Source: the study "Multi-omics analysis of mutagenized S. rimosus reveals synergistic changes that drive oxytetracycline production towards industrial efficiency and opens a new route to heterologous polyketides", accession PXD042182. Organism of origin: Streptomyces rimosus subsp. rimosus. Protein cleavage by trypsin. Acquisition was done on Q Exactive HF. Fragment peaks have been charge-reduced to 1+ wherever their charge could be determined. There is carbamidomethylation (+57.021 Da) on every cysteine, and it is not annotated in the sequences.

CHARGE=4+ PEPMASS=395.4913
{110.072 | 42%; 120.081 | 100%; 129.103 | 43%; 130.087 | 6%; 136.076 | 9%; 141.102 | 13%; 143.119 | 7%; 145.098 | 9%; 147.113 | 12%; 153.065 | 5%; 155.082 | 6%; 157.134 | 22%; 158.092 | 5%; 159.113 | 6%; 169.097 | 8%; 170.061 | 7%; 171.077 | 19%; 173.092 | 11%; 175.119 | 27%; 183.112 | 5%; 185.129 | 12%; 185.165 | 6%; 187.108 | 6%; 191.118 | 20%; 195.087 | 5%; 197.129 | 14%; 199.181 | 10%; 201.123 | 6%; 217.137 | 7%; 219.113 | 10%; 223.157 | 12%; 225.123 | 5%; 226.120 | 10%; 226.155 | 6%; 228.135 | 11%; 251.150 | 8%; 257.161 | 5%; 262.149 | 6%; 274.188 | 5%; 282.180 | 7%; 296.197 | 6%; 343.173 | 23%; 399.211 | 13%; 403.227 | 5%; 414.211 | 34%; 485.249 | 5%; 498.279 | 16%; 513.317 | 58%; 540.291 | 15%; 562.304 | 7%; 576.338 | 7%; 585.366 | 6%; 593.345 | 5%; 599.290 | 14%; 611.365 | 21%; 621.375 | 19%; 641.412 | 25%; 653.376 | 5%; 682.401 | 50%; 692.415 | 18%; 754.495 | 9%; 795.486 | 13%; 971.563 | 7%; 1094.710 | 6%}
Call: RADAAGGLLIKPLAGR, probability 99%
Mods: none
Chemical formula: C69H123N23O19
Calculated monoisotopic mass: 1577.9366 Da
Precursor error: -0.3 ppm
Share of listed intensity explained: 25%
Bonds covered: 8 of 15
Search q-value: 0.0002
Organism: Streptomyces rimosus
Neutral mass: 1577.936 Da
Order taken from the database: R1-D3, P12-G15
Labelled peaks: y1-NH3 at 158.092; y1 at 175.119; internal GGL at 228.135; y5++ at 257.161; internal PLA at 282.180; b3 at 343.173; b4 at 414.211; b5 at 485.249; y5 at 513.317; b7 at 599.290; y6 at 641.412; y7 at 754.495; y11 at 1094.710